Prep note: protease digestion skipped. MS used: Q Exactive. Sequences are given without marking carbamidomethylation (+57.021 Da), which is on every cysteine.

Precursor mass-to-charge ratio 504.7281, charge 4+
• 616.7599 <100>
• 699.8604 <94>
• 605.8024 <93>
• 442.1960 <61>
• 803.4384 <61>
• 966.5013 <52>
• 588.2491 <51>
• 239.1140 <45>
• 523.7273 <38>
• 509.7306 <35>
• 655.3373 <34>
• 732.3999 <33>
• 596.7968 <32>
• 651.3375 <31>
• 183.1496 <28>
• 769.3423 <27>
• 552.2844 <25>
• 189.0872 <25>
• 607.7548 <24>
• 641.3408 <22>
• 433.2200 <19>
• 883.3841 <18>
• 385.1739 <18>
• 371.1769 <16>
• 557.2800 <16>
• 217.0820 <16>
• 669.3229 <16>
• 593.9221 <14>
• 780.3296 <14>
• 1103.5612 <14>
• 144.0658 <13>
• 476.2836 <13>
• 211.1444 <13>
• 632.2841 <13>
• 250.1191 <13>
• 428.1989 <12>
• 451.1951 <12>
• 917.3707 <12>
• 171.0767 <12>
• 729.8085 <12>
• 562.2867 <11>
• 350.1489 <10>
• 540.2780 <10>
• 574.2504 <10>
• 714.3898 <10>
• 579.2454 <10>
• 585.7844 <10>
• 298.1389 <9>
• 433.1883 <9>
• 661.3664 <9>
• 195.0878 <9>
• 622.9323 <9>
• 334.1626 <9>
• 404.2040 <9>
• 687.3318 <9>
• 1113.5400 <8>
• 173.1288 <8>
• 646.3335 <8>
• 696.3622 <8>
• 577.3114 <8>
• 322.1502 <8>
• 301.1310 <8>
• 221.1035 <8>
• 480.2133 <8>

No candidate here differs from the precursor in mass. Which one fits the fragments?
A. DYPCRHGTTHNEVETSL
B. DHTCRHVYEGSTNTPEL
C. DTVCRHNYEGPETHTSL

DTVCRHNYEGPETHTSL, choice C.

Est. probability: 99%
Peak assignments:
mz,ion
189.0872,a(2)
217.0820,b(2)
298.1389,b(3)-H2O
385.1739,b(6)²⁺
433.1883,b(7)-H2O²⁺
442.1960,b(7)²⁺
523.7273,b(8)²⁺
540.2780,y(5)-H2O
579.2454,b(9)-H2O²⁺
588.2491,b(9)²⁺
607.7548,b(10)-H2O²⁺
616.7599,b(10)²⁺
632.2841,b(5)
669.3229,y(6)-H2O
687.3318,y(6)
729.8085,b(12)²⁺
769.3423,b(6)
780.3296,b(13)²⁺
883.3841,b(7)